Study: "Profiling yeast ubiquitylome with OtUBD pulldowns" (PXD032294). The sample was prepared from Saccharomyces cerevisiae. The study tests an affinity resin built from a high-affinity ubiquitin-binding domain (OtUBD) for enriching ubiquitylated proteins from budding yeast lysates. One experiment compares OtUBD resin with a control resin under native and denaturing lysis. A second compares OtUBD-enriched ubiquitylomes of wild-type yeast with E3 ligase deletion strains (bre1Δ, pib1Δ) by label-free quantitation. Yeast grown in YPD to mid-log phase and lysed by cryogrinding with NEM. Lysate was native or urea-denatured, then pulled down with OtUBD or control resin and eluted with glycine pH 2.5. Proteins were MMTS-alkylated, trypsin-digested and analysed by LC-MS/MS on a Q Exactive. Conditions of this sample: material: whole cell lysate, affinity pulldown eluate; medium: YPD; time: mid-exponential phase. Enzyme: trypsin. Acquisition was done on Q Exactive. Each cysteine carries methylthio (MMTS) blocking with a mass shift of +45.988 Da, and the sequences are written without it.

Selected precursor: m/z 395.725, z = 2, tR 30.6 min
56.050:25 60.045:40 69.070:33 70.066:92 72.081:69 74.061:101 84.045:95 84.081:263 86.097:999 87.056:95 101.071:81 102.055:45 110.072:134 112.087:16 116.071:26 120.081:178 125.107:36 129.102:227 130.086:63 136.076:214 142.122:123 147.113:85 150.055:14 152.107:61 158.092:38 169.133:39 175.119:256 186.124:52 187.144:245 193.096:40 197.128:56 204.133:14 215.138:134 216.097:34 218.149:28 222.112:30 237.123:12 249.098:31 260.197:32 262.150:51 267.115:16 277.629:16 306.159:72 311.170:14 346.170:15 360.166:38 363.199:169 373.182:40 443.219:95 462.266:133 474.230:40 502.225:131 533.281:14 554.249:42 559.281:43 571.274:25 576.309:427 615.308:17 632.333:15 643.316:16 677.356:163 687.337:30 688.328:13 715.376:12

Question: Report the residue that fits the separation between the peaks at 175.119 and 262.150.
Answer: A difference of 87.031 is observed; it matches serine (S), residue mass 87.032.

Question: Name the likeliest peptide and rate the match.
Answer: LTNVTSR
Reliability: 99%
Could also be: none

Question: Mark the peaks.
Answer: S immonium 60.05 | V immonium 72.08 | T immonium 74.06 | L/I immonium 86.10 | N immonium 87.06 | R-NH3 immonium 112.09 | y1-NH3 158.09 | y1 175.12 | a2 187.14 | b2-H2O 197.13 | b2 215.14 | internal TN 216.10 | y2 262.15 | b3-H2O 311.17 | y3-NH3 346.17 | y3 363.20 | y4 462.27 | y5-NH3 559.28 | y5 576.31 | y6 677.36
Further peaks fit a co-eluting peptide: TRDEIQHMR (3+), giving y2 306.16 | b3 373.18 | y3 443.22 | b4 502.23 | y4 571.27 | b5 615.31